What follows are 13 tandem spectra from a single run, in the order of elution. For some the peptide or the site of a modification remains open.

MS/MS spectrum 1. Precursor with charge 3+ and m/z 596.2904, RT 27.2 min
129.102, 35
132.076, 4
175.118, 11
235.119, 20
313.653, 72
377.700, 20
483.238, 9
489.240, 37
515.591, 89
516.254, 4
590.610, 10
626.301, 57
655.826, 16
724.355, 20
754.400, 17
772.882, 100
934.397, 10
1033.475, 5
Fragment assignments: y13^2 772.882; y13^3 515.591; y5^2 313.653; y5 626.301; y4 489.240; y12^2 724.355; y6^2 377.700; int(PH) 235.119; y6 754.400; y11^2 655.826; y1 175.118; b9 934.397; precursor-NH3^3 590.610; b10 1033.475
Suggested sequence: GGQPHQDDVVKHGQER
Estimated probability: 0.99
Molecular formula: C73H115N27O26
Precursor mass error: -0.7 ppm
Protein: Uncharacterized protein (PP_3699, Q88GM2)

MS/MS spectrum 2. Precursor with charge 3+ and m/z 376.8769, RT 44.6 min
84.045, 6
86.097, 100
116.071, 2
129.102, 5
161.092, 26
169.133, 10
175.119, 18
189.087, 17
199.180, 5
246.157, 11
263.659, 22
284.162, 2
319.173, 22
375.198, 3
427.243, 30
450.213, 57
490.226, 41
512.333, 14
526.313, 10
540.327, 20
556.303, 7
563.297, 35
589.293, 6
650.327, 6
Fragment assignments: L/I immonium 86.097; y4 490.226; b4 427.243; b5 540.327; y1 175.119; a5 512.333; y2 246.157; y5 589.293; E-H2O immonium 84.045; y3 375.198
Suggested sequence: RAAQLVDEAR
Estimated probability: 0.99
Molecular formula: C46H81N17O16
Precursor mass error: +3.7 ppm
Protein: ATP synthase subunit b (atpF, Q88BX0)

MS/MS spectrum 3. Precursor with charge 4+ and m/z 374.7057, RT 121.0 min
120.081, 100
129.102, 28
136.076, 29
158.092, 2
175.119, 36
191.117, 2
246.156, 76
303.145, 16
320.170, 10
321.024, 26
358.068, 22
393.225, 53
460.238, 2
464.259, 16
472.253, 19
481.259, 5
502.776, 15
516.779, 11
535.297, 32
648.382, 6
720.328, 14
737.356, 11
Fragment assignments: F immonium 120.081; y2 246.156; y3 393.225; y1 175.119; y5 535.297; Y immonium 136.076; b8-H2O^2 472.253; y4 464.259; b2-NH3 303.145; b6 720.328; b9^2 516.779; b2 320.170; y6 648.382; b8^2 481.259; y1-NH3 158.092
Suggested sequence: YRLDGDKLAAFAR
Estimated probability: 0.99
Molecular formula: C67H106N20O19
Precursor mass error: -0.4 ppm
Protein: Acetyltransferase, GNAT family (PP_3406, Q88HF3)

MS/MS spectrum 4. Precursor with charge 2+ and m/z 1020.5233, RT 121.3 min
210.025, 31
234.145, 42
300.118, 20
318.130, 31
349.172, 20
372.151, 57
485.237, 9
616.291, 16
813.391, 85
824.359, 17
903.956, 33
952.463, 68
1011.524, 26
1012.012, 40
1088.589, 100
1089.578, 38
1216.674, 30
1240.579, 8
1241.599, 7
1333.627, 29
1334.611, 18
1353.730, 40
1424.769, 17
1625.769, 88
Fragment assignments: y10 1088.589; b9 952.463; b4 372.151; y2 234.145; precursor-NH3^2 1012.012; y12 1353.730; b17^2 903.956; y11 1216.674; precursor-H2O^2 1011.524; y3 349.172; b8 824.359; y13 1424.769; b5 485.237
Suggested sequence: DANALMAHKPLSIETVDSK
Estimated probability: 0.90
Molecular formula: C87H146N24O30S
Precursor mass error: -1.8 ppm
Protein: D-2-hydroxyglutarate dehydrogenase (ydiJ, Q88EH0)

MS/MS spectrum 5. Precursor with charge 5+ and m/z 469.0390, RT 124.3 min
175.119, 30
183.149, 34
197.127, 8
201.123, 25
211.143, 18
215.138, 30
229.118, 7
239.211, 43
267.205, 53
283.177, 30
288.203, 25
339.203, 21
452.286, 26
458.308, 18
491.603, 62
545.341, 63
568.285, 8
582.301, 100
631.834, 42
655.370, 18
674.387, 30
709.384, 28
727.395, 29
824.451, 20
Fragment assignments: y10^2 582.301; y5 545.341; y13^3 491.603; y11^2 631.834; int(PL-CO) 183.149; y1 175.119; y6 674.387; y2 288.203; int(PL) 211.143; y4 458.308; int(TRFY) 568.285
Suggested sequence: DGETRFYPLVHNTHESGILR
Estimated probability: 0.90
Molecular formula: C103H157N31O32
Precursor mass error: -1.1 ppm
Protein: N5-carboxyaminoimidazole ribonucleotide synthase (purK, Q88C48)

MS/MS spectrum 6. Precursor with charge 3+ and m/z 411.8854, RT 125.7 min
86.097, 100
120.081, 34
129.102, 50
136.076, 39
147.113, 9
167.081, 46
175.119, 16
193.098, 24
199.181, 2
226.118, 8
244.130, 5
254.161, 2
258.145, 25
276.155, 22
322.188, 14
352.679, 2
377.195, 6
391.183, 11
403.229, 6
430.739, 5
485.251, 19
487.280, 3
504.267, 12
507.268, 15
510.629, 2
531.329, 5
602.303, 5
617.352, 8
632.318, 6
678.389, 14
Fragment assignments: L/I immonium 86.097; y1-H2O 129.102; y2-H2O 258.145; y2 276.155; y4 504.267; y3 391.183; y1 147.113; y5 617.352; y7^2 430.739; y8^2 487.280
Suggested sequence: EMLDKLIDEK
Estimated probability: 0.99
Molecular formula: C53H92N12O19S
Precursor mass error: +1.7 ppm
Protein: Methionine synthase (metH, Q88KB5)
Probably mixed in: GYRPQFYFR, charge 3, m/z 411.88; its peaks: y1 175.119; y2 322.188; b3 377.195; y3 485.251; b5 602.303; y4 632.318

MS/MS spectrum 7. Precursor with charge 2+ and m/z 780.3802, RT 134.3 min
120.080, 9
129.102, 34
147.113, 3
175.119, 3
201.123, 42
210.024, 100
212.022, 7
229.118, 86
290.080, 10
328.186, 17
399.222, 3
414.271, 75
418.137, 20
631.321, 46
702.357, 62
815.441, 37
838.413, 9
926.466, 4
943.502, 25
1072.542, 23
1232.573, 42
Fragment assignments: b2 229.118; y4 414.271; y7 702.357; y6 631.321; a2 201.123; y11 1232.573; y8 815.441; y1-H2O 129.102; y9 943.502; y10 1072.542; int(C[Carbamidomethyl]EQ) 418.137; b3 328.186; int(C[Carbamidomethyl]E) 290.080; y9-NH3 926.466; y1 147.113
Suggested sequence: DLVC[Carbamidomethyl]EQLAGC[Carbamidomethyl]PGLK
Estimated probability: 0.50
Next best: DLVC[Carbamidomethyl]EQLAGC[Carbamidomethyl]PGIK [0.50]
The sequence fits with Ile and with Leu.

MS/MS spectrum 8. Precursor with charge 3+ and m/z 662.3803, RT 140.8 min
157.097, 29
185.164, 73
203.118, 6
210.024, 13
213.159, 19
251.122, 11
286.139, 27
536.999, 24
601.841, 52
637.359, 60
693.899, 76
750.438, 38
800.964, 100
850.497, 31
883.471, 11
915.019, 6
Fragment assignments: y14^2 800.964; y12^2 693.899; y11^2 637.359; y10^2 601.841; y13^2 750.438; y15^2 850.497; b2 157.097; b3 286.139; y16^2 915.019
Suggested sequence: GVEVTLLAPQAELHVRPR
Estimated probability: 0.90
Molecular formula: C88H149N27O25
Precursor mass error: -1.4 ppm
Protein: Pyridine nucleotide-disulphide oxidoreductase family protein (PP_2867, Q88IY2)

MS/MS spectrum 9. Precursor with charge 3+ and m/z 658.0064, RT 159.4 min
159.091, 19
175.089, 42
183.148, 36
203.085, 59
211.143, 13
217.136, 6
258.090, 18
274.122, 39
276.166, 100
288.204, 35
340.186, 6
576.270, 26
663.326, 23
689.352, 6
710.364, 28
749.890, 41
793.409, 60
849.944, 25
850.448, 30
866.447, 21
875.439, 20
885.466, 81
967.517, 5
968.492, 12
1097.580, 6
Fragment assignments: y2 276.166; y16^2 885.466; y14^2 793.409; b2 203.085; a2 175.089; y13^2 749.890; b3 274.122; y15^2 isotope 850.448; y5 576.270; y15^2 849.944; y7 875.439; W immonium 159.091; b11 1097.580; y6 689.352
Suggested sequence: AMALSPGRDVVWLNADTR
Estimated probability: 0.90
Molecular formula: C85H138N26O26S
Precursor mass error: -1.1 ppm
Protein: Glycosyl transferase, group 2 family protein (PP_1793, Q88LY3)

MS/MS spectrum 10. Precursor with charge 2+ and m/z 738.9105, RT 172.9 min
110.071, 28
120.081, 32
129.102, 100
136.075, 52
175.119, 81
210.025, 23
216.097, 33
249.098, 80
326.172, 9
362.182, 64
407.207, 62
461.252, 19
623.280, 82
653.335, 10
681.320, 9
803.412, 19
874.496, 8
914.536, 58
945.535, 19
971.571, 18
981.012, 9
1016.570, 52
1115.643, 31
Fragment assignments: y1 175.119; b2 249.098; b3 362.182; y9 1016.570; y10 1115.643; H immonium 110.071; y8 945.535; b4 461.252; y7 874.496
Suggested sequence: [Gln->pyro-Glu]-QHIVAALEESLKR
Estimated probability: 0.99
Molecular formula: C65H109N19O20
Precursor mass error: -2.2 ppm
Protein: Protein tas (tas, Q88N98)

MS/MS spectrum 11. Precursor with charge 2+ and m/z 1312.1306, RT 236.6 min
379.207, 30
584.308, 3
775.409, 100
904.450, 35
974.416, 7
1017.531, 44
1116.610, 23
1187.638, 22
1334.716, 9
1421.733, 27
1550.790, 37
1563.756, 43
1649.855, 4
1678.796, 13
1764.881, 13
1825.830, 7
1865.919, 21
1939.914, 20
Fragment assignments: y7 775.409; y9 1017.531; y14 1550.790; y8 904.450; y3 379.207; y13 1421.733; y10 1116.610; y11 1187.638; y17 1865.919; y16 1764.881; y12 1334.716; b9 974.416; y15 1649.855
Suggested sequence: VDASQEQTDVESFAVLEPLADGFR
Estimated probability: 0.99
Molecular formula: C114H175N29O42
Precursor mass error: +0.7 ppm
Protein: Catalase-peroxidase (katG, Q88GQ0)

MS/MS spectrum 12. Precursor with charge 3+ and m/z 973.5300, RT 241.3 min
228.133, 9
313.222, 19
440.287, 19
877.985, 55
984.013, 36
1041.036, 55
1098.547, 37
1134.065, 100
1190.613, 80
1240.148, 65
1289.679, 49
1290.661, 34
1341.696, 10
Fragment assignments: y19^2 1134.065; y20^2 1190.613; y21^2 1240.148; y17^2 1041.036; y14^2 877.985; y22^2 1289.679; y18^2 1098.547; y16^2 984.013; b5 440.287; y11-NH3 1341.696; b3 228.133
Suggested sequence: GLGIVVIADNPDLPWTQEVLRDTQLR
Estimated probability: 0.90
Molecular formula: C130H212N36O40
Precursor mass error: +0.7 ppm
Protein: N(4)-bis(aminopropyl)spermidine synthase C-terminal domain-containing protein (PP_5395, Q88BY9)

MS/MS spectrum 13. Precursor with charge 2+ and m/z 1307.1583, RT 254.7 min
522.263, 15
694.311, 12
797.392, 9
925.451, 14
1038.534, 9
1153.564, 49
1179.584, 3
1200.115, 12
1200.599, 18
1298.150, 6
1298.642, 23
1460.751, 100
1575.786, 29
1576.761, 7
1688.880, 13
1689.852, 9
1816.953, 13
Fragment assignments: y13 1460.751; b10 1153.564; y14 1575.786; precursor-NH3^2 1298.642; y4 522.263; b8 925.451; y15 1688.880; y16 1816.953; y21^2 1200.115; y6 694.311; b7 797.392; b9 1038.534; precursor-H2O^2 1298.150; y10 1179.584
Suggested sequence: VDAFLNHQIDPALMQLIGDEFAR
Estimated probability: 0.90
Molecular formula: C117H181N31O35S
Precursor mass error: -1.4 ppm
Protein: Xanthine phosphoribosyltransferase (xpt, Q88CB6)

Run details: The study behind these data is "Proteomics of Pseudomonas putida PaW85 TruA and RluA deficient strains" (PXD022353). The sample material stems from Pseudomonas putida KT2440. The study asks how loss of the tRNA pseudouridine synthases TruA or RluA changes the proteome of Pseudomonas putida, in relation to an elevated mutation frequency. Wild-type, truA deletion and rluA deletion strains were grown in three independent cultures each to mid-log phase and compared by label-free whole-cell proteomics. Recorded for this sample: strain: PaW85 (KT2440 isogenic); material: whole cells; genotype: wild type; medium: M9 glucose + casamino acids; time: mid-log phase. Peptides were produced with trypsin as the protease. These spectra were measured on LTQ Orbitrap XL.